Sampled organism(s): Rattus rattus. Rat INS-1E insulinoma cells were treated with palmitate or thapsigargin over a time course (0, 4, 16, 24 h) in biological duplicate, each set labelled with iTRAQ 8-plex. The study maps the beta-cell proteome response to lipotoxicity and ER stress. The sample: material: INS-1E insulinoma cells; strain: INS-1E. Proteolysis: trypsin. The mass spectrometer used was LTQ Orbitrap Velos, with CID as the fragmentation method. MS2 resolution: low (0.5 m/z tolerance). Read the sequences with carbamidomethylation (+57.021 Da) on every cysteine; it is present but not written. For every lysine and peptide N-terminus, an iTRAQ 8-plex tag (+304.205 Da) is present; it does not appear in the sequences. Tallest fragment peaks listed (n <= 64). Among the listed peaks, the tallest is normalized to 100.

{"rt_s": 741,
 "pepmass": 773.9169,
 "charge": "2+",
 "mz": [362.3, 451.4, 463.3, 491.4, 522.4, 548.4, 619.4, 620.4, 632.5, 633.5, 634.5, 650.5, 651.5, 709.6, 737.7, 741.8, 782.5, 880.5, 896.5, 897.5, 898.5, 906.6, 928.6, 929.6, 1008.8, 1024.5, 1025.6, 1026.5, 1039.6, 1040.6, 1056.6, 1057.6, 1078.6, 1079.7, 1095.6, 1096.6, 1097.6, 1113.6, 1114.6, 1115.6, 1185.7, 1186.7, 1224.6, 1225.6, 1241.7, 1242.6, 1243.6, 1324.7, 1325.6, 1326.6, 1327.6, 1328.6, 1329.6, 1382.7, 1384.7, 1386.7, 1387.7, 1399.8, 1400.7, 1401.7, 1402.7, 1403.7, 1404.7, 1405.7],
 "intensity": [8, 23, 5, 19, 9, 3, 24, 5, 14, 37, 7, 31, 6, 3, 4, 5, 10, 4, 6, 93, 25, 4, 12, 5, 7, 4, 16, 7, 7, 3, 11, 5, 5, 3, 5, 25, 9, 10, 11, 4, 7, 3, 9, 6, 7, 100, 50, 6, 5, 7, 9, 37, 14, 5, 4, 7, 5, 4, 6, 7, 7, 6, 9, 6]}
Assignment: GEQYDQAK 0.99
Modifications: only the fixed ones
Elemental formula: C53[13C]14H107N17[15N]2O22
Calculated mass: 1545.8248 Da
Precursor mass error: -3.6 ppm
Share of listed intensity explained: 53%
Measured neutral mass: 1545.819 Da
Peak labels: b5 at 897.5; y3-NH3 at 633.5; y3 at 650.5; b5 isotope at 898.5; b7 at 1096.6; b3 at 619.4; y1 at 451.4; b2 at 491.4; b6 at 1025.6; y3-H2O at 632.5; y5 at 928.6; y6 at 1056.6; b4 at 782.5; b7 isotope at 1097.6; y2 at 522.4; b1 at 362.3; y6-NH3 at 1039.6; y7 at 1185.7; y3-NH3 isotope at 634.5; b6 isotope at 1026.5; y3 isotope at 651.5; b7-H2O at 1078.6; y6 isotope at 1057.6; a2 at 463.3; b3 isotope at 620.4; y5 isotope at 929.6; b5-NH3 at 880.5; b7-H2O isotope at 1079.7; y6-NH3 isotope at 1040.6; y7 isotope at 1186.7